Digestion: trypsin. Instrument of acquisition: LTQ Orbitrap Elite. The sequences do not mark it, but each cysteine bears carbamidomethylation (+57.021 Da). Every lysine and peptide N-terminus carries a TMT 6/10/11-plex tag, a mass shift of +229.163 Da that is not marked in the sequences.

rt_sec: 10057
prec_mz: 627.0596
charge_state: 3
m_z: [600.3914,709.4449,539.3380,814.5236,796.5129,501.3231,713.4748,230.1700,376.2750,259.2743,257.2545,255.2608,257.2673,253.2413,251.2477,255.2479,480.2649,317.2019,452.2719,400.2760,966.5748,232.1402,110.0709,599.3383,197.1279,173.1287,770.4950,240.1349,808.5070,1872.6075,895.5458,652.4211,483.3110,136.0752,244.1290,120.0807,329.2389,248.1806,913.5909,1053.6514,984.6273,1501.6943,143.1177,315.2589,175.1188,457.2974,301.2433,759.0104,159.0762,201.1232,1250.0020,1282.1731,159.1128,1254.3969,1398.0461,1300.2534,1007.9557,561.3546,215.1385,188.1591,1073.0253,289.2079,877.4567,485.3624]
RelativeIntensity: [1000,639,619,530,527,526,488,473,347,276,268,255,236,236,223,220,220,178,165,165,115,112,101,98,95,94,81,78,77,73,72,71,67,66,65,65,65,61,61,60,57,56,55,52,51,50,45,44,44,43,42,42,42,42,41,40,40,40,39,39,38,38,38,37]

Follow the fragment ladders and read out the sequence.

At charge 3+, a precursor m/z of 627.0596 gives a neutral mass of 1878.157 Da.

y ladder, starting at 19.018 for water plus a proton, read from the C-terminus:
y1 376.2750: +357.2572 = K(+229.16)
y2 539.3380: +163.0630 = Y
y3 652.4211: +113.0831 = L/I
y4 709.4449: +57.0238 = G
y5 808.5070: +99.0621 = V
y6 895.5458: +87.0388 = S
y7 966.5748: +71.0290 = A
Difference between MH+ and the last y ion: 912.59 = residues not identified by this step

b ions read from the N-terminal end; the starting point is a proton (1.007):
b1 329.2389: +328.2316 = V with the terminal +229.16
b2 400.2760: +71.0371 = A
b3 501.3231: +101.0471 = T
b4 600.3914: +99.0683 = V
b5 713.4748: +113.0834 = L/I
b6 814.5236: +101.0488 = T
b7 913.5909: +99.0673 = V
b8 984.6273: +71.0364 = A

Matched peptide: VATVLTVASVGLYK. Calculated mass: 1878.160 Da. The steps do not tell L from I, so the letters chosen there are not shown by the ladders.

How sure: 99%
Ion assignments:
136.0752  imm Y
159.0762  int AS
173.1287  int TV-CO
197.1279  int LT-H2O
201.1232  int TV
215.1385  int LT
230.1700  cleaved tag
244.1290  int SVG
301.2433  a1
329.2389  b1
376.2750  y1
400.2760  b2
483.3110  b3-H2O
501.3231  b3
539.3380  y2
600.3914  b4
652.4211  y3
709.4449  y4
713.4748  b5
796.5129  b6-H2O
808.5070  y5
814.5236  b6
895.5458  y6
913.5909  b7
966.5748  y7
984.6273  b8
1053.6514  b9-H2O